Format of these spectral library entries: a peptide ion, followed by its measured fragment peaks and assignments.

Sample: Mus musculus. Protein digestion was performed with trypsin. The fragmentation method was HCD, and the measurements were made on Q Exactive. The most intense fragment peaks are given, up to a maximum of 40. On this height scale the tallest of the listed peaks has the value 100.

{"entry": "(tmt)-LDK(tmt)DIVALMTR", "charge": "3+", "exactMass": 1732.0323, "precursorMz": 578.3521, "peakList": [[104.0530, 5, "immonium M"], [110.0713, 11], [112.0869, 3, "immonium R-NH3"], [120.0807, 12], [144.5904, 3], [158.0920, 5, "y1-NH3"], [173.1492, 7], [175.1185, 22, "y1"], [175.1559, 3], [176.1592, 5], [188.1593, 4], [230.1697, 78, "cleaved tag"], [248.1801, 14], [259.1393, 6, "y2-NH3"], [315.2584, 3, "a1"], [343.2529, 3, "b1"], [376.2748, 100], [421.2430, 3], [458.2793, 8, "b2"], [459.3106, 4], [465.7856, 29, "b4^2"], [477.3223, 18], [516.3330, 10], [522.3274, 12, "b5^2"], [534.3437, 37], [560.3594, 17], [571.8616, 11, "b6^2"], [591.3264, 4, "y5"], [607.3798, 26, "b7^2"], [638.3845, 8, "y9^2"], [663.9221, 10, "b8^2"], [690.3953, 4, "y6"], [695.8989, 3, "y10^2"], [752.4407, 3], [787.9593, 5], [788.4580, 18], [789.9628, 15], [803.4785, 10, "y7"], [1418.7834, 3], [1424.7964, 3]]}
Confidence: high

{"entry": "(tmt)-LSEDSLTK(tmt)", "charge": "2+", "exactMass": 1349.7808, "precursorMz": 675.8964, "peakList": [[110.0714, 4], [136.0755, 3], [173.1493, 9], [175.1185, 5], [175.1559, 3], [176.1593, 5], [186.1527, 5], [188.1593, 7], [230.1698, 100, "cleaved tag"], [248.1804, 6], [315.2587, 23, "a1"], [343.2536, 27, "b1"], [376.2749, 27, "y1"], [430.2855, 11, "b2"], [477.3226, 20, "y2"], [531.3333, 6, "a3"], [559.3278, 10, "b3"], [590.4058, 9, "y3"], [602.3698, 3], [653.8832, 4], [666.8911, 8, "p-H2O^2"], [733.3887, 3, "a5"], [743.3742, 3, "b5-H2O"], [761.3859, 15, "b5"], [792.4647, 10, "y5"], [846.4738, 7, "a6"], [856.4601, 3, "b6-H2O"], [874.4698, 13, "b6"], [921.5074, 6, "y6"], [957.5071, 3, "b7-H2O"], [975.5165, 9, "b7"], [993.5284, 6], [1008.5389, 24, "y7"], [1121.6224, 11], [1175.6472, 5], [1177.6635, 3], [1178.6500, 6], [1192.6630, 15], [1193.6614, 30], [1195.6710, 30]]}
Confidence: high

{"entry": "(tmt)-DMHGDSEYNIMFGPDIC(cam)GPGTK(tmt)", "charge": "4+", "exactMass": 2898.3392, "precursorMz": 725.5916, "peakList": [[104.0528, 6, "immonium M"], [110.0712, 6, "immonium H"], [120.0805, 19, "immonium F"], [133.0425, 15, "immonium C(cam)"], [136.0751, 8, "immonium Y"], [155.0808, 21, "internal GP"], [213.0861, 37, "internal PD"], [230.1693, 18, "cleaved tag"], [248.1798, 5], [270.1074, 34, "internal GPD"], [307.1958, 14, "y4-H2O^2"], [316.2012, 22, "y4^2"], [335.7065, 6, "y5-H2O^2"], [345.1957, 7, "b1"], [355.1961, 7], [376.2744, 27, "y1"], [393.1745, 9, "b5^2"], [417.1753, 10, "internal FGPD"], [436.6905, 8, "b6^2"], [477.3217, 18, "y2"], [487.2141, 6], [492.2063, 13, "b7-H2O^2"], [501.2116, 33, "b7^2"], [516.3326, 6, "y3-H2O"], [534.3430, 30, "y3"], [568.7457, 9], [582.7429, 29, "b8^2"], [613.2943, 8, "b3"], [617.2538, 7], [625.7668, 13], [630.7587, 8, "b9-H2O^2"], [631.3953, 33, "y4"], [639.7641, 100, "b9^2"], [682.3085, 9], [688.4164, 35, "y5"], [696.3058, 38, "b10^2"], [785.3420, 9, "b5"], [848.4466, 14, "y6"], [1001.4158, 7, "b7"], [1278.5212, 9, "b9"]]}
Confidence: high

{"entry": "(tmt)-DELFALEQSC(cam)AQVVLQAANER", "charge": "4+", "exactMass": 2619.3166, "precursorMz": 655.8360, "peakList": [[101.0710, 27, "immonium Q"], [102.0550, 17, "immonium E"], [105.0659, 8], [120.0806, 80, "immonium F"], [133.0426, 16, "immonium C(cam)"], [157.1330, 8], [175.1185, 38, "y1"], [200.1024, 15, "internal AQ"], [228.0971, 10], [230.1695, 11, "cleaved tag"], [232.0743, 8, "internal C(cam)A"], [240.0971, 19, "internal EQ-H2O"], [242.1491, 12, "internal LQ"], [243.1333, 13, "internal EL"], [248.0692, 15, "internal SC(cam)"], [258.1077, 9, "internal EQ"], [335.6659, 9, "y6-H2O^2"], [341.0903, 8], [345.1960, 11, "b1"], [360.1325, 15, "internal C(cam)AQ"], [376.2746, 8], [401.1769, 8, "y3-NH3"], [403.2170, 11], [418.2031, 10, "y3"], [447.1642, 9, "internal QSC(cam)A"], [474.2384, 37, "b2"], [489.2402, 29, "y4"], [559.3273, 9, "a3"], [560.2772, 46, "y5"], [587.3221, 72, "b3"], [671.3091, 13, "y6-NH3"], [688.3351, 42, "y6"], [706.3952, 12, "a4"], [734.3898, 81, "b4"], [801.4188, 50, "y7"], [805.4267, 100, "b5"], [900.4870, 31, "y8"], [918.5106, 30, "b6"], [999.5552, 13, "y9"], [1047.5529, 17, "b7"]]}
Confidence: high

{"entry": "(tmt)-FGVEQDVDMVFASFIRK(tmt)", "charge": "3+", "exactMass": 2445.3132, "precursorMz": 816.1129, "peakList": [[104.0531, 16, "immonium M"], [120.0808, 28, "immonium F"], [168.1017, 8], [188.1593, 8], [230.1698, 100, "cleaved tag"], [244.0925, 6, "internal QD"], [248.1803, 13], [343.2537, 7], [347.1625, 8], [349.2430, 12, "a1"], [376.2751, 36, "y1"], [377.2382, 14, "b1"], [434.2593, 17, "b2"], [489.3596, 6], [505.3332, 10, "a3"], [515.3495, 8, "y2-NH3"], [533.3279, 21, "b3"], [628.4325, 7, "y3-NH3"], [662.3698, 18, "b4"], [664.3899, 18, "y9^2"], [771.4390, 8, "y11^2"], [771.9395, 9, "y11^2 isotope"], [790.4277, 8, "b5"], [810.4402, 7, "p-NH3^3"], [862.5344, 10, "y5-NH3"], [879.5588, 6, "y5"], [905.4542, 26, "b6"], [933.5714, 7, "y6-NH3"], [950.5974, 9, "y6"], [1036.0475, 7], [1045.5355, 7], [1080.6399, 8, "y7-NH3"], [1097.6644, 16, "y7"], [1119.5502, 28, "b8"], [1145.0992, 6], [1145.6011, 17], [1196.7339, 6, "y8"], [1250.5908, 9, "b9"], [1327.7742, 6, "y9"], [1443.8019, 7]]}
Confidence: high

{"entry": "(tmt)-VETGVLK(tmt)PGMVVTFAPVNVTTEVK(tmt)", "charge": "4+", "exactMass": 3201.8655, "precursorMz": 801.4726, "peakList": [[120.0806, 54, "immonium F"], [169.0966, 8, "internal AP"], [169.1330, 35, "internal PV-CO"], [185.0916, 9, "internal TT-H2O"], [186.1232, 15, "internal VN-CO"], [197.1279, 23, "internal PV"], [203.1020, 6, "internal TT"], [214.1180, 12, "internal VN"], [230.1695, 39, "cleaved tag"], [283.1754, 6], [311.1703, 52, "internal PVN"], [329.2375, 9, "b1"], [376.2746, 73, "y1"], [382.2438, 6], [385.1891, 9, "internal PGMV"], [410.2386, 11, "internal PVNV"], [458.2798, 7, "b2"], [475.3428, 66, "y2"], [567.2941, 8], [593.3823, 100, "b7^2"], [604.3849, 32, "y3"], [670.4188, 9, "b9^2"], [705.4322, 39, "y4"], [715.4163, 10, "b5"], [721.9417, 7], [735.9391, 31, "b10^2"], [771.4742, 10], [785.4731, 43, "b11^2"], [806.4794, 49, "y5"], [835.0072, 36, "b12^2"], [863.5224, 8], [876.5258, 41, "b13-H2O^2"], [885.5313, 42, "b13^2"], [905.5483, 8, "y6"], [945.0679, 10], [950.0596, 17, "b14-H2O^2"], [959.0651, 26, "b14^2"], [994.5837, 57, "b15^2"], [1019.5911, 9, "y7"], [1185.7585, 10, "b7"]]}
Confidence: high